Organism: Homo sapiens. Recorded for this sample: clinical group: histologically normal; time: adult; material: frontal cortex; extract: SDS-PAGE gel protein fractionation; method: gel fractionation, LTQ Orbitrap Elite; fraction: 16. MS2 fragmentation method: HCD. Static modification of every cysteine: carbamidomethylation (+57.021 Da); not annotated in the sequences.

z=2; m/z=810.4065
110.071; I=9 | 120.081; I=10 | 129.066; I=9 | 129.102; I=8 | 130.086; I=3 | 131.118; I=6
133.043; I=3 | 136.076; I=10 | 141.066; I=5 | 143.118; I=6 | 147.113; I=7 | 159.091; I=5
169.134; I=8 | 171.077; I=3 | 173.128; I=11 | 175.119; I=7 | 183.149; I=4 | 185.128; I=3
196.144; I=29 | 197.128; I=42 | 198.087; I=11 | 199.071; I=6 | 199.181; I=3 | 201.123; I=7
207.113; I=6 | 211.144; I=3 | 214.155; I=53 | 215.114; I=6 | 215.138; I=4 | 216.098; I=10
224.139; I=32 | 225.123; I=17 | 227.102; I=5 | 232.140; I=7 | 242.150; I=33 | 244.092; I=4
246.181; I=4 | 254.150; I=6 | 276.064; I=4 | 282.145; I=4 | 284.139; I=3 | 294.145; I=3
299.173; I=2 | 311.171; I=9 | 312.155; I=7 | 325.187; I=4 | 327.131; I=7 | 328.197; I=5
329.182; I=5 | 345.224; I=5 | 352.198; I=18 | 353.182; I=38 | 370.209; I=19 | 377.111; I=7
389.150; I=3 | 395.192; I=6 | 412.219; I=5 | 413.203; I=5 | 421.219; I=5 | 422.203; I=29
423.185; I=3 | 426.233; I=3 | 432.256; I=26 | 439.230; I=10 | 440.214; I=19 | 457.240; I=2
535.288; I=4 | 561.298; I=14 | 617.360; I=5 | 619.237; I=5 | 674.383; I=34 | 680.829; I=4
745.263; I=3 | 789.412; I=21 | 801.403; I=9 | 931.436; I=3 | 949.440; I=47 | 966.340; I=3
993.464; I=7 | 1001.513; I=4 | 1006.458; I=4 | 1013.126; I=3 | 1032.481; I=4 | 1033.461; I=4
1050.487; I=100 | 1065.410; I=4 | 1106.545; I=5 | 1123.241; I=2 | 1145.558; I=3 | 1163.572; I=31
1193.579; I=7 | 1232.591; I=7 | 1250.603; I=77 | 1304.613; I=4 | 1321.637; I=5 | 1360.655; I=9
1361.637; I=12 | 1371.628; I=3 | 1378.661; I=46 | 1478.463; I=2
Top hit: QLQSLTCDLESLRG (firm, 99%)
Chemical formula: C66H114N20O25S | Calculated mass: 1618.7985 Da | Mass error: -0.0 ppm | Explained intensity: 72% | Bond coverage: 11 of 13 | Protein: Glial fibrillary acidic protein (GFAP, P14136) | Protein's organism: Homo sapiens | Neutral mass: 1618.798 Da
Identified fragments: {"y9": 1050.487, "y11": 1250.603, "a2": 214.155, "y8": 949.440, "y12": 1378.661, "int. LT-H2O": 197.128, "b3-NH3": 353.182, "y6": 674.383, "b2": 242.150, "b2-H2O": 224.139, "y10": 1163.572, "y4": 432.256, "y7": 789.412, "b3": 370.209, "b4-NH3": 440.214, "b3-H2O": 352.198, "b2-NH3": 225.123, "y5": 561.298, "y12-NH3": 1361.637, "int. SL-CO": 173.128, "int. QS-H2O": 198.087, "b4-H2O": 439.230, "int. QS": 216.098, "y12-H2O": 1360.655, "precursor-H2O^2+": 801.403, "int. LQS-H2O": 311.171, "int. TCD": 377.111, "int. SL": 201.123, "y11-H2O": 1232.591, "y2": 232.140, "y2-NH3": 215.114, "int. LQS": 329.182, "y3": 345.224, "y3-NH3": 328.197, "y9-NH3": 1033.461, "int. LT": 215.138, "int. CD": 276.064, "y12-H2O^2+": 680.829, "y9-H2O": 1032.481, "int. CDL": 389.150, "y8-H2O": 931.436, "y10-H2O": 1145.558, "immonium C(cam)": 133.043, "b4": 457.240}